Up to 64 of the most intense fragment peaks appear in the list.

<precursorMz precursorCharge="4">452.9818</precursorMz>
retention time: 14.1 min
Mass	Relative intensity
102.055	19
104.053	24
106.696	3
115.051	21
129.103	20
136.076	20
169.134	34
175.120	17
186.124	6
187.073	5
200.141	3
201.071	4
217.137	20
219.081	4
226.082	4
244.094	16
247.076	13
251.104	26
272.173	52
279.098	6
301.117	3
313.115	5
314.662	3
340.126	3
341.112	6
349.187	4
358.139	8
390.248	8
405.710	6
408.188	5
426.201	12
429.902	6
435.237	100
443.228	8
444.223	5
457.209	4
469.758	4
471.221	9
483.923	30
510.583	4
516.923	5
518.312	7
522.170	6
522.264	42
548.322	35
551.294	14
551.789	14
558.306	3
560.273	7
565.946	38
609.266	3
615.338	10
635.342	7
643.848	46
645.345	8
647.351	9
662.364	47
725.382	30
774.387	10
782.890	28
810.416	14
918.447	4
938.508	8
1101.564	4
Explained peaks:
  175.12 y1 +R
  390.25 y3 +SK
  518.31 y4 +Q
  647.35 y5 +E
  810.42 y6 +Y
  405.71 y6++
  938.51 y7 +K
  469.76 y7++
  1101.56 y8 +Y
  551.29 y8++
  615.34 y9++ +K
  643.85 y10++ +G
  725.38 y11++ +Y
  483.92 y11+++
  782.89 y12++ +D
  522.26 y12+++
  565.95 y13+++ +M
  635.34 y10-NH3++
  774.39 y12-NH3++
  217.14 a2
  186.12 int GK
  219.08 int MD-CO
  247.08 int MD
  251.10 int DY-CO
  279.10 int DY
  349.19 int YGK
  102.06 E immonium
  104.05 M immonium
  136.08 Y immonium
Putative IDs:
  LMDYGKYKYEQSKR (prob. 0.99)
Modified residues: none
Formula: C81H125N21O24S
Bond coverage: 12 of 13
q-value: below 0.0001
Measured neutral mass: 1807.898 Da
Order taken from the database: S12-K13
Likely co-fragmented peptide: GGENIYPR/2 at m/z 453.23, with b2 115.05, b3 244.09, y2 272.17, b4 358.14, y3 435.24, b5 471.22, y4 548.32, y5 662.36

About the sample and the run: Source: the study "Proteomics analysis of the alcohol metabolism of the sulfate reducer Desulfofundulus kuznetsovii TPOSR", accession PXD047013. Sample origin: Desulfofundulus sp. TPOSR. Sample conditions: strain: TPOSR (DSM 110707); genome: GCF_011393055.1; material: cells; treatment: lactate (20 mM) as electron donor; time: mid-exponential phase. Enzymatic digestion was performed using trypsin. Acquisition details: instrument Orbitrap Exploris 480, fragmentation HCD.